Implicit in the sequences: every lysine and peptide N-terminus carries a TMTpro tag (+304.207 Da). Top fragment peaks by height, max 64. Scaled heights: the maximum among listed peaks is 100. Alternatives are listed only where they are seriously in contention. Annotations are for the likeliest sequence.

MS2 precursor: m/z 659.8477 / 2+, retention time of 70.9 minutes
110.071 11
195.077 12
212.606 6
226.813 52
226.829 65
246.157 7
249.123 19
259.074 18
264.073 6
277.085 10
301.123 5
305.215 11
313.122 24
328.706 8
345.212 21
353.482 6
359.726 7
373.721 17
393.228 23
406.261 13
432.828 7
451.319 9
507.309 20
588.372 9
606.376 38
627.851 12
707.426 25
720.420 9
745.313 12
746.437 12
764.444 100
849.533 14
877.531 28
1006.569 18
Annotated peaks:
ion	m/z
y2	313.122
b1	406.261
b2	507.309
b3	606.376
b4	707.426
b5	764.444
b6	877.531
b7	1006.569
y2-CH4SO	249.123
b3-H2O	588.372
b5-H2O	746.437
a6	849.533
precursor-CH4SO++	627.851
internal EM[+15.9949]-H2O	259.074
internal EM[+15.9949]	277.085
whole tag	305.215
Peptide matches:
1. TTVTGIEM[+15.9949]F - 99%
Elemental formula: C52[13C]7H96N10[15N]2O19S; Calculated mass: 1317.6811 Da; Mass error: -0.2 ppm; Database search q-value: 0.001; Protein: Elongation factor Tu (tuf, Q6MJ00); Protein positions: 256-264; Residues whose order the peaks leave open: M8-F9

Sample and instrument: The peptides result from digestion with trypsin. Mass spectrometer: Orbitrap Fusion Lumos.